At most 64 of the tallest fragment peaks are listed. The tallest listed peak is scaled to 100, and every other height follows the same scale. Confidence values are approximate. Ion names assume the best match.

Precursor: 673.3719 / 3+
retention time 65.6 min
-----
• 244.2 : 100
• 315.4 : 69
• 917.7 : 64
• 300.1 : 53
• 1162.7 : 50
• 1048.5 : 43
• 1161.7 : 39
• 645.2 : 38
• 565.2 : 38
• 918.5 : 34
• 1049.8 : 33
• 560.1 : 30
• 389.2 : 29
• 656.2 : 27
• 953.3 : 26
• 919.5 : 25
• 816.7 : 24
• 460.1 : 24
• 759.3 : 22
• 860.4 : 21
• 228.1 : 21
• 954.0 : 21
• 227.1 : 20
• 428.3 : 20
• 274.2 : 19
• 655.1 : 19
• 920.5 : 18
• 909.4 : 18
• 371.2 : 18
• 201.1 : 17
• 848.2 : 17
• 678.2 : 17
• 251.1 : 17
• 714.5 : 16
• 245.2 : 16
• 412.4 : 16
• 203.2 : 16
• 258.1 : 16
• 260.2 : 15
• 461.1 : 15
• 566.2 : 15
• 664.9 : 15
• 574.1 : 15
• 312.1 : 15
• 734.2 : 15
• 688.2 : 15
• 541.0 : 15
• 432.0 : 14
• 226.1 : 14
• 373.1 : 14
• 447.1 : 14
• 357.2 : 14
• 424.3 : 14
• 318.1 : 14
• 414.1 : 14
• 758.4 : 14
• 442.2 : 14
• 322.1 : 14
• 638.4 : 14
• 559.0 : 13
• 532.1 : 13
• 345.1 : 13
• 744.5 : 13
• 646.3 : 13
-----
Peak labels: 244.2 -> y2 +PK; 315.4 -> y3 +A; 428.3 -> y4 +I; 565.2 -> y5 +H; 678.2 -> y6 +L; 1048.5 -> y9 +EQL; 1161.7 -> y10 +I; 688.2 -> y12++ +NV; 759.3 -> y14++ +AA; 816.7 -> y15++ +D; 860.4 -> y16++ +S; 917.7 -> y17++ +D; 953.3 -> y18++ +A; 300.1 -> b3 +LAD; 758.4 -> b8; 226.1 -> y2-H2O; 227.1 -> y2-NH3; 566.2 -> y5 M+1
Possible peptides:
* LADSDAANVIEQLLHIAPK (high)
Modifications: none
Molecular formula: C89H148N24O29
Precursor mass error: +4.7 ppm
Matched intensity: 41%
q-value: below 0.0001
Protein: Uncharacterized HTH-type transcriptional regulator YdfF (ydfF, P96683)
Residues: 72-90
Protein's organism: Bacillus subtilis
Precursor neutral mass: 2017.094 Da
Residues whose order the peaks leave open: E11-L13, P18-K19

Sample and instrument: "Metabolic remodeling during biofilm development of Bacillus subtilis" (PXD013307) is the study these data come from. The sample material stems from Bacillus subtilis subsp. subtilis NCIB 3610 = ATCC 6051 = DSM 10. The sample: strain: NCIB 3610; material: pellicle biofilm cells; time: 32 h. The proteins underwent trypsin digestion. Fragmentation used: HCD. Fragments were measured at unit resolution, so match them within 0.5 m/z.